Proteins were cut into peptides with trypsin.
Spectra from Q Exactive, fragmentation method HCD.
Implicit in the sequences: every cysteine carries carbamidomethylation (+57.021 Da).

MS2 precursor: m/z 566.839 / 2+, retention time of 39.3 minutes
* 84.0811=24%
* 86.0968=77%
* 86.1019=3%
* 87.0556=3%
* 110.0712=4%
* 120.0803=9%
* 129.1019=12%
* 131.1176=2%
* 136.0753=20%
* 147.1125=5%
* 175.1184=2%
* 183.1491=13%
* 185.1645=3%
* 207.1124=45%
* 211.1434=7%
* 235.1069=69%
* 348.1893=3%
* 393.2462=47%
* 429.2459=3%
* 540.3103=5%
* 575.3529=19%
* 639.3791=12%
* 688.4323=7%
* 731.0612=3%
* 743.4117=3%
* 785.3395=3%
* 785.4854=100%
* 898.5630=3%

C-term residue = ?
Lysine, K.

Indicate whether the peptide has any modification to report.
Yes: a diglycine remnant of ubiquitin on K7.

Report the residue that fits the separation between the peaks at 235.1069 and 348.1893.
The gap is 113.0824, which matches leucine or isoleucine (L/I), residue mass 113.0841.

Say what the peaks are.
147.1125 [y1], 575.3529 [y4], 688.4323 [y5], 785.4854 [y6], 393.2462 [y6^2], 898.5630 [y7], 235.1069 [b2], 348.1893 [b3], 129.1019 [y1-18], 207.1124 [a2], 183.1491 [IP-28 internal], 211.1434 [IP internal], 429.2459 [SK[GG]V internal], 540.3103 [PISK[GG] internal], 639.3791 [PISK[GG]V internal], 84.0811 [imm(K-17)], 86.0968 [imm(L/I)], 136.0753 [imm(Y)]

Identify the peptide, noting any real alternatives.
  AYIPISK[GG]VK: confident

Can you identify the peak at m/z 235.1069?
Peak at m/z 235.1069, assigned b2: the first 2 residues (AY), charge 1+.

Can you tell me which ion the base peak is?
m/z 785.4854 is y6: the last 6 residues (PISKVK), charge 1+.

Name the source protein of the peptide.
Transmembrane glycoprotein NMB (Gpnmb, Q99P91), residues 219 to 227.